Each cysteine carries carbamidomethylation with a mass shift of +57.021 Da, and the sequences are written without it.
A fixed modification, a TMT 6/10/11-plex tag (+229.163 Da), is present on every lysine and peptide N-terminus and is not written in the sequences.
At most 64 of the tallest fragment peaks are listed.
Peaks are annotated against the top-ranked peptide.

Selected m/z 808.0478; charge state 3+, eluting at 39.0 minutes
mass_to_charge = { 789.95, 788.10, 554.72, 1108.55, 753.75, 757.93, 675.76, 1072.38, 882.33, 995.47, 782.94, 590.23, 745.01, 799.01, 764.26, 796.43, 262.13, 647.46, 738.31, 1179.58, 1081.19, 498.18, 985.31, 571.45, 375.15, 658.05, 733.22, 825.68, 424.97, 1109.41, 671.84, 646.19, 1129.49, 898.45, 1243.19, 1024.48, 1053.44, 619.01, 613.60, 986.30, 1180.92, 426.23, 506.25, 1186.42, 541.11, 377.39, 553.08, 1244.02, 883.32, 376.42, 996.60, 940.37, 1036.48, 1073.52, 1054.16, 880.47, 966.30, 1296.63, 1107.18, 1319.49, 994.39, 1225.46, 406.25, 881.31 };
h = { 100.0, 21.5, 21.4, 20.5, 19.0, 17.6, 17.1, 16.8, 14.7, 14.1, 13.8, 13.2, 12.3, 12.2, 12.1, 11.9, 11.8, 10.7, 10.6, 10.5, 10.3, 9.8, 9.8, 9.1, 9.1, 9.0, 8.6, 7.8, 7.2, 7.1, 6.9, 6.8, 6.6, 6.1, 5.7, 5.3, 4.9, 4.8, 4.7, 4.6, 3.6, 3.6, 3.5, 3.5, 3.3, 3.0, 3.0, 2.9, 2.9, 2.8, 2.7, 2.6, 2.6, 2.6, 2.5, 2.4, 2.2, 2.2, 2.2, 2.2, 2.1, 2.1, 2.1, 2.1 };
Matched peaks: y2 +SR 262.13, y3 +L 375.15, y5 +PV 571.45, y6 +S[+79.9663] 738.31, y7 +C 898.45, y8 +S 985.31, y9 +S 1072.38, y10 +G 1129.49, y11 +G 1186.42, y13 2+ +AG 658.05, b3 +S[+79.9663]GS 541.11, b6 +IVE 882.33, b7 +L 995.47, b7 2+ 498.18, b8 +I 1108.55, b8 2+ 554.72, b9 +A 1179.58, b9 2+ 590.23, b10 2+ +G 619.01, b11 2+ +G 647.46, b12 2+ +G 675.76, b18 2+ 1024.48, b19 2+ +L 1081.19, y12-H2O 1225.46, b14-H2O 2+ 753.75, a2 426.23, b6 M+1 883.32, y8 M+1 986.30, b7 M+1 996.60, y9 M+1 1073.52, b8 M+1 1109.41
Assignment: S[+79.9663]GSIVELIAGGGSSCS[+79.9663]PVLSR (80%); or SGS[+79.9663]IVELIAGGGSSCS[+79.9663]PVLSR (20%)
From protein: Huntingtin (HTT, P42858) | Location: 417-437 | Protein's organism: Homo sapiens | Neutral mass: 2421.122 Da

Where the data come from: The specimen is from Homo sapiens. Recorded for this sample: strain: ALL-5 primary acute lymphoblastic leukemia cells; material: cells (G1 phase, elutriated); health: acute lymphoblastic leukemia; medium: Iscove's Modified Dulbecco's Medium with supplements; extract: phosphopeptide enriched (TiO2 and Fe-NTA). Peptides were generated by digestion with trypsin. These spectra were measured on Orbitrap Fusion Lumos. Low-resolution MS/MS; allow 0.5 m/z on fragment masses.